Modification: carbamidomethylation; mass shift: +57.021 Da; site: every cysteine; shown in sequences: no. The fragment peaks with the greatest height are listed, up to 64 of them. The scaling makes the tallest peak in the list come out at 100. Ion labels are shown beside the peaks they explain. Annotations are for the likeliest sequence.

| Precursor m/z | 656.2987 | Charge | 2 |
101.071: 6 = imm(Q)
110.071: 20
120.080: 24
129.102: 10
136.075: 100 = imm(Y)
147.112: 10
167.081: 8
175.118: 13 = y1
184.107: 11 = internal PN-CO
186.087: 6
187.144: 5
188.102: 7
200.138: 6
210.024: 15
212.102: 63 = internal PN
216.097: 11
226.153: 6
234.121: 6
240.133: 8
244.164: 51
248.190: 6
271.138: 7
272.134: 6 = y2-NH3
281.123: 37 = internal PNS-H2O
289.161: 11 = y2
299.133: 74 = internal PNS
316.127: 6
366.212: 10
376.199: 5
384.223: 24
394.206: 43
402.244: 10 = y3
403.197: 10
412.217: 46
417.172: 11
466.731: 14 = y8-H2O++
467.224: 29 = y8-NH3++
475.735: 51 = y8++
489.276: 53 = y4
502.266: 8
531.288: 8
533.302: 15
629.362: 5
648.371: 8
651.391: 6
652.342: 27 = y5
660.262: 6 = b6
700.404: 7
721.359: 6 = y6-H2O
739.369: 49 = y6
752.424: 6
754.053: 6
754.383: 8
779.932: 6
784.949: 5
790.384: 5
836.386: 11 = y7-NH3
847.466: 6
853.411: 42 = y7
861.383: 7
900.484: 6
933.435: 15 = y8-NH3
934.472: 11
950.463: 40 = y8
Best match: (pyro)-QSYPNSYSLNR (0.99)
Mods: cyclisation to pyroglutamate on the N-terminus
Formula: C57H82N16O20
Calculated monoisotopic mass: 1310.5891 Da
Mass error: -4.8 ppm
Intensity explained: 58%
Cleavages seen: 8 of 10
Protein match: Solute carrier family 35 member E1 (SLC35E1, Q96K37)
Taxon: Homo sapiens
Neutral mass: 1310.583 Da
Order not shown by the fragments: Q1-Y3

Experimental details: Sample origin: Homo sapiens. Conditions of this sample: material: cultured cells; method: SILAC triplex (light, medium, heavy), Q Exactive HCD DDA; mixed cell types: embryonic stem cells, embryonic stem cell-derived MSC, bone marrow-derived MSC; extract: nuclear protein fraction; fraction: 11. The proteins had been digested by trypsin. Peptides were fragmented with HCD.